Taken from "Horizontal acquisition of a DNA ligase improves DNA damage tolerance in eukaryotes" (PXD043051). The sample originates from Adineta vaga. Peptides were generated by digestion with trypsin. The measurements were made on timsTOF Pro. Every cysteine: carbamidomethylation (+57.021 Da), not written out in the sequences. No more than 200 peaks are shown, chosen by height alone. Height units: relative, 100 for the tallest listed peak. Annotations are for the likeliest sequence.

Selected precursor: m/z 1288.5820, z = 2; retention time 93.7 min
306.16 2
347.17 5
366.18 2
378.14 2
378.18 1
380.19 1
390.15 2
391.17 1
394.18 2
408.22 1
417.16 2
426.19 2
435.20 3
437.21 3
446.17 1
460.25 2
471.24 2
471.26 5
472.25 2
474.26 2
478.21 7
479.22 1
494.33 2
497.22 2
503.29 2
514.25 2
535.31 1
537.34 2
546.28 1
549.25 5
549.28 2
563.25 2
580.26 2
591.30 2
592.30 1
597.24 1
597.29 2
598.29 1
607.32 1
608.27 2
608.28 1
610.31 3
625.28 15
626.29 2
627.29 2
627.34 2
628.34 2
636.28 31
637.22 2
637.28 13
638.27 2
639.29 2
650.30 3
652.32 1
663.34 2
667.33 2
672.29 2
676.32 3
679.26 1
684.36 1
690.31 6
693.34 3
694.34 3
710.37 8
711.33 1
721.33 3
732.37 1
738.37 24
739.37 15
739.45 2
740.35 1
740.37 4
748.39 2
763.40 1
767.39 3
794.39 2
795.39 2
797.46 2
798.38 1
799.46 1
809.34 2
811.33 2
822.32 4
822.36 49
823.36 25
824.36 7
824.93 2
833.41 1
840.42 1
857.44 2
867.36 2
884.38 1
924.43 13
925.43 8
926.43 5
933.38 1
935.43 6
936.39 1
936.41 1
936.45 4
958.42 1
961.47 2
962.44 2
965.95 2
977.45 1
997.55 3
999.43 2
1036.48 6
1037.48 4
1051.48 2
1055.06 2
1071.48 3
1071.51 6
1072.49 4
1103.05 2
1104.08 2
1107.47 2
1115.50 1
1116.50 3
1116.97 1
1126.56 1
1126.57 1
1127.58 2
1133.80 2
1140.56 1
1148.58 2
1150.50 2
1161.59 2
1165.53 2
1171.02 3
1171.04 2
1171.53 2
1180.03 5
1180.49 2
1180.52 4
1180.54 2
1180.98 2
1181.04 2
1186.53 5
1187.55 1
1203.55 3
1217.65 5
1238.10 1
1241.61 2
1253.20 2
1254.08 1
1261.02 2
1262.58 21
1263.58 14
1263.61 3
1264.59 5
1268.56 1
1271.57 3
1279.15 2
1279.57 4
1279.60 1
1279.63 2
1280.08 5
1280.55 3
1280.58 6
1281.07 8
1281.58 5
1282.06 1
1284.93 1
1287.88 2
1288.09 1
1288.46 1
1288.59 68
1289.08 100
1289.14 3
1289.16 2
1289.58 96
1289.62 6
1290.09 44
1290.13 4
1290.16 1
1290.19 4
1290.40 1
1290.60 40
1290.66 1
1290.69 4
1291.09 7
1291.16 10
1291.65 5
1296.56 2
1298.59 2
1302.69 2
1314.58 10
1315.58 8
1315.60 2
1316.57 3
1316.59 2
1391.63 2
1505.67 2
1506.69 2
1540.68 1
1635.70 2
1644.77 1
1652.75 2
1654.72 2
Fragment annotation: y2 306.16, y3 435.20, y4 549.25, y5 636.28, y6 822.36, y7 935.43, y8 1036.48, y9 1165.53, y10 1262.58, y12 1505.67, y13 1652.75, y18^2+ 1115.50, b3 347.17, b4 478.21, b5 625.28, b6 738.37, b8 924.43, b9 1071.51, b10 1186.53, b11 1314.58, b13 1540.68, y13-NH3 1635.70, y19-NH3^2+ 1171.02, b6-NH3 721.33, b11-H2O 1296.56, a6 710.37, precursor-H2O^2+ 1279.57, precursor^2+ 1288.59, b4 13C 479.22, b5 13C 626.29, y5 13C 637.28, b6 13C 739.37, b6 13C2 740.37, y6 13C 823.36, y6 13C2 824.36, b8 13C 925.43, b8 13C2 926.43, y8 13C 1037.48, y19-NH3^2+ 13C 1171.53, y10 13C 1263.58, y10 13C2 1264.59, precursor-H2O^2+ 13C 1280.08, precursor-H2O^2+ 13C2 1280.58, precursor-H2O^2+ 13C3 1281.07, precursor^2+ 13C 1289.08, precursor^2+ 13C2 1289.58, precursor^2+ 13C3 1290.09, b11 13C 1315.58, b11 13C2 1316.59
Rank 1: FAQMFLGEFDQPETIWSNEMR, 0.99
Modified residues: none | Formula: C116H166N28O35S2 | Error: -0.7 ppm | Bond coverage: 16 of 20 | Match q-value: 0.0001 | Order taken from the database: F1-Q3, G7-E8, M20-R21